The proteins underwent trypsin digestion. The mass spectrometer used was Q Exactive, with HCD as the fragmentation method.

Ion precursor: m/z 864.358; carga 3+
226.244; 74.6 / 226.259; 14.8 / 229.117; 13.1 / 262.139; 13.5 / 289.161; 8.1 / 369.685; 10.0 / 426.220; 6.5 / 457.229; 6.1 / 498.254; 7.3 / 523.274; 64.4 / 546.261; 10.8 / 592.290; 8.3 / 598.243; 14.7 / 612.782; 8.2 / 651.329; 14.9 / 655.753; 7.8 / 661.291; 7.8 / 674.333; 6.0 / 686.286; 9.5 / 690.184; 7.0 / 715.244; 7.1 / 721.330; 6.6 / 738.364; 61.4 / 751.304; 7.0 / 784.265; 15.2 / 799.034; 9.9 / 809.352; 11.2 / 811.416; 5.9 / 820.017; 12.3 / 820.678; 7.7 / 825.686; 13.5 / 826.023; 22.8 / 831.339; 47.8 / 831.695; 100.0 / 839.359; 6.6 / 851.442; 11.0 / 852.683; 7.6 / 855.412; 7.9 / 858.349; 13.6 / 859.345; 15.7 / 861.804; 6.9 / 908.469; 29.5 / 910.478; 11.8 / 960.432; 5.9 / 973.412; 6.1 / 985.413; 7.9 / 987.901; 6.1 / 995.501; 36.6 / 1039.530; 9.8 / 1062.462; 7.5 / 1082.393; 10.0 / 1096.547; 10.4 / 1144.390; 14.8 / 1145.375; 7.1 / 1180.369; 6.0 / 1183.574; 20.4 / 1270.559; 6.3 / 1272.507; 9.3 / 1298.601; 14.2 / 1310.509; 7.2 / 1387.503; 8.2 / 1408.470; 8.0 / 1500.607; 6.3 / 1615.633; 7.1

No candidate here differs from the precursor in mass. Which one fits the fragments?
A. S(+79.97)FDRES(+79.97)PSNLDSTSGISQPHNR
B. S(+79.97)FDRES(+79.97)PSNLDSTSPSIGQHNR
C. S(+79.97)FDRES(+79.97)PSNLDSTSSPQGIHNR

A, that is, S(+79.97)FDRES(+79.97)PSNLDSTSGISQPHNR.

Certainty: 0.99
Labelled peaks:
mz,ion
229.117,internal LD
262.139,y4 2+
289.161,y2
369.685,y6 2+
426.220,y3
498.254,y9 2+
523.274,y4
592.290,y11 2+
598.243,b10-H3PO4 2+
651.329,y5
655.753,b11-H3PO4 2+
715.244,b5
721.330,y6-NH3
738.364,y6
784.265,b6-H3PO4
831.695,precursor-H3PO4 3+
851.442,y7
855.412,y16 2+
858.349,precursor-H2O 3+
861.804,b15-H2O 2+
908.469,y8
995.501,y9
1082.393,b9-H3PO4
1096.547,y10
1180.369,b9
1183.574,y11
1298.601,y12
1310.509,b11-H3PO4
1408.470,b11